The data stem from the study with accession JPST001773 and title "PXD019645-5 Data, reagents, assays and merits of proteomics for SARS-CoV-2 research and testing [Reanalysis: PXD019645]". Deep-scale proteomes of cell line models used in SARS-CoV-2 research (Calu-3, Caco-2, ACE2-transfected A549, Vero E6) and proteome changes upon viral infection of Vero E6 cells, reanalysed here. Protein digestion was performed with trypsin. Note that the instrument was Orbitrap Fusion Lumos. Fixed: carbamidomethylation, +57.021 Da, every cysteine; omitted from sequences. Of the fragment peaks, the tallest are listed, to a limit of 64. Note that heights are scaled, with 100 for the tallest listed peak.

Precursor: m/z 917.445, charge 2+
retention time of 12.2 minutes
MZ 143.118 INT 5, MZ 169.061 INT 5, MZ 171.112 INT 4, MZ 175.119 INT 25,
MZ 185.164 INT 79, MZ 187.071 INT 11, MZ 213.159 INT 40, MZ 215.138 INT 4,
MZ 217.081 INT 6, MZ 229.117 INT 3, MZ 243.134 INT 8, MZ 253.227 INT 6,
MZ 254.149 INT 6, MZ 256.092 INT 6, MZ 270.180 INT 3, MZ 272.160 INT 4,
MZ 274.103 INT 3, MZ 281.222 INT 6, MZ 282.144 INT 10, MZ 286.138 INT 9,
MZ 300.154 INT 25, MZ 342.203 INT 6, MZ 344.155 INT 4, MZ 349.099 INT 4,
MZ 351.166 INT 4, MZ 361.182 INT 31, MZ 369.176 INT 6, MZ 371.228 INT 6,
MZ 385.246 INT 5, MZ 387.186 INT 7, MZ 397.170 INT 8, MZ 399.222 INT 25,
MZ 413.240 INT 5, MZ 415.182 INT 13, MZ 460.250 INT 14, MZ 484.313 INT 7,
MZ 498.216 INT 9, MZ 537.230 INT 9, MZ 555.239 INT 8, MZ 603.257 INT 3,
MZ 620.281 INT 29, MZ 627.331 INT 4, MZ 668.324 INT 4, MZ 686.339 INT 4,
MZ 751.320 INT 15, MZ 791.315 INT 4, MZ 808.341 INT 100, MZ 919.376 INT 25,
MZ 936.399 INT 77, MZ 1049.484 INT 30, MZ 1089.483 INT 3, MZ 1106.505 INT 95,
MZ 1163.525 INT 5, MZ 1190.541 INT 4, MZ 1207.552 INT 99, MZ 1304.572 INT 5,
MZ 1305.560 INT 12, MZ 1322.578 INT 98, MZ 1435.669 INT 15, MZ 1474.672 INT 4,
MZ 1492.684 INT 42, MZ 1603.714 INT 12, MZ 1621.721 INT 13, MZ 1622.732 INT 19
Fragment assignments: {"y1": 175.12, "y3": 361.18, "y4": 460.25, "y5": 620.28, "y6": 751.32, "y7": 808.34, "y8": 936.40, "y9": 1049.48, "y10": 1106.51, "y11": 1207.55, "y12": 1322.58, "y13": 1435.67, "y14": 1492.68, "y15": 1621.72, "b2": 213.16, "b3": 342.20, "b4": 399.22, "b6": 627.33, "y3-NH3": 344.16, "y5-NH3": 603.26, "y7-NH3": 791.32, "y8-NH3": 919.38, "y10-NH3": 1089.48, "y12-H2O": 1304.57, "y12-NH3": 1305.56, "y14-H2O": 1474.67, "y15-H2O": 1603.71, "a2": 185.16, "a4": 371.23, "int GL-CO": 143.12, "int EG-H2O": 169.06, "int GL": 171.11, "int EG": 187.07, "int IE-CO": 215.14, "int DT": 217.08, "int LD": 229.12, "int IE": 243.13, "int TGL-H2O": 254.15, "int DTG-H2O": 256.09, "int TGL": 272.16, "int DTG": 274.10, "int IEG-H2O": 282.14, "int GLD": 286.14, "int IEG": 300.15, "int GMC": 349.10, "int GLDT": 387.19, "int IEGL": 413.24, "int EGLD": 415.18, "y15 iso1": 1622.73}
Suggested sequence: VIEGLDTGLQGMCVGER
Estimated confidence: 0.99
PTMs: only the fixed ones | Molecular formula: C75H128N22O27S2 | Intensity explained: 92% | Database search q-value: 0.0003 | Measured neutral mass: 1832.875 Da | Residues whose order the peaks leave open: V1-I2, G15-E16